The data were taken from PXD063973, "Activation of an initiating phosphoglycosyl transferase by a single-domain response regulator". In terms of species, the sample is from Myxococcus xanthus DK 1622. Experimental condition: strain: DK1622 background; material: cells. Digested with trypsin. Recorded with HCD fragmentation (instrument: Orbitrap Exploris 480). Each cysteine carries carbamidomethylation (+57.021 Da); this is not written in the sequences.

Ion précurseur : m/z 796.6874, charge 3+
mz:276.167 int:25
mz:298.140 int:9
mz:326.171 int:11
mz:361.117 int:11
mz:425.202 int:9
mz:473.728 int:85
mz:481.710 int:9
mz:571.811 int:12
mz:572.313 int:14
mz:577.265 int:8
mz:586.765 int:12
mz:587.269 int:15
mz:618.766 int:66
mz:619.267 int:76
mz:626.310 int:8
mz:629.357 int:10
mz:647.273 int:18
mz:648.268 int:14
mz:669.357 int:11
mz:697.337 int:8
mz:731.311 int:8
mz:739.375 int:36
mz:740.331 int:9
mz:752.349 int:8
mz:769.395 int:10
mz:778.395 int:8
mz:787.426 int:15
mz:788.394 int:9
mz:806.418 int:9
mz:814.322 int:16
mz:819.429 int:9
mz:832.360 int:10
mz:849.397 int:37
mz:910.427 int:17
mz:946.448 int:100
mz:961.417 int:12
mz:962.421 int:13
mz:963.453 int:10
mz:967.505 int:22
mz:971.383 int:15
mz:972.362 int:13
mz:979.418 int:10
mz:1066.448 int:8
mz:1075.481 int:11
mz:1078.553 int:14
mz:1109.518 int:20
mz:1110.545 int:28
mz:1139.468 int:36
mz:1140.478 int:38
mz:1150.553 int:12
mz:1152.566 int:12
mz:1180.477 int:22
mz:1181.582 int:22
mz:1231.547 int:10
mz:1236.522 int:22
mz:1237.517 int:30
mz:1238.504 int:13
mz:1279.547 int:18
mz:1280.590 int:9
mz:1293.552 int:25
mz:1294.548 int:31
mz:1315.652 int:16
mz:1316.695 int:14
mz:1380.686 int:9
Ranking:
1. AAGYDVTGSDENVYPPMSDMLR (0.90)
Mods: none; Formula: C101H154N26O37S2; Precursor mass error: -0.2 ppm; Matched intensity: 26%; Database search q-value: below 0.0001; Organism: Myxococcus xanthus; Measured neutral mass: 2387.040 Da
Fragment ions:
mz:276.167 int:25 "unassigned"
mz:298.140 int:9 "unassigned"
mz:326.171 int:11 "unassigned"
mz:361.117 int:11 "unassigned"
mz:425.202 int:9 "y7^2+"
mz:473.728 int:85 "y8^2+"
mz:481.710 int:9 "unassigned"
mz:571.811 int:12 "unassigned"
mz:572.313 int:14 "unassigned"
mz:577.265 int:8 "b6"
mz:586.765 int:12 "unassigned"
mz:587.269 int:15 "unassigned"
mz:618.766 int:66 "unassigned"
mz:619.267 int:76 "unassigned"
mz:626.310 int:8 "unassigned"
mz:629.357 int:10 "unassigned"
mz:647.273 int:18 "unassigned"
mz:648.268 int:14 "unassigned"
mz:669.357 int:11 "unassigned"
mz:697.337 int:8 "unassigned"
mz:731.311 int:8 "unassigned"
mz:739.375 int:36 "unassigned"
mz:740.331 int:9 "unassigned"
mz:752.349 int:8 "y6"
mz:769.395 int:10 "unassigned"
mz:778.395 int:8 "unassigned"
mz:787.426 int:15 "unassigned"
mz:788.394 int:9 "unassigned"
mz:806.418 int:9 "unassigned"
mz:814.322 int:16 "unassigned"
mz:819.429 int:9 "unassigned"
mz:832.360 int:10 "y7-NH3"
mz:849.397 int:37 "y7"
mz:910.427 int:17 "unassigned"
mz:946.448 int:100 "y8"
mz:961.417 int:12 "unassigned"
mz:962.421 int:13 "unassigned"
mz:963.453 int:10 "unassigned"
mz:967.505 int:22 "unassigned"
mz:971.383 int:15 "unassigned"
mz:972.362 int:13 "unassigned"
mz:979.418 int:10 "unassigned"
mz:1066.448 int:8 "b11"
mz:1075.481 int:11 "unassigned"
mz:1078.553 int:14 "unassigned"
mz:1109.518 int:20 "y9"
mz:1110.545 int:28 "unassigned"
mz:1139.468 int:36 "unassigned"
mz:1140.478 int:38 "unassigned"
mz:1150.553 int:12 "unassigned"
mz:1152.566 int:12 "unassigned"
mz:1180.477 int:22 "b12"
mz:1181.582 int:22 "unassigned"
mz:1231.547 int:10 "unassigned"
mz:1236.522 int:22 "unassigned"
mz:1237.517 int:30 "unassigned"
mz:1238.504 int:13 "unassigned"
mz:1279.547 int:18 "b13"
mz:1280.590 int:9 "unassigned"
mz:1293.552 int:25 "unassigned"
mz:1294.548 int:31 "unassigned"
mz:1315.652 int:16 "unassigned"
mz:1316.695 int:14 "unassigned"
mz:1380.686 int:9 "unassigned"
Further peaks fit a co-eluting peptide: ACEAEGLTFIGPPASAM(+15.99)DSMGEK (3+, m/z 795.68): 361.117 b3 | 971.383 y9 | 979.418 b9 | 1139.468 y11 | 1236.522 y12 | 1293.552 y13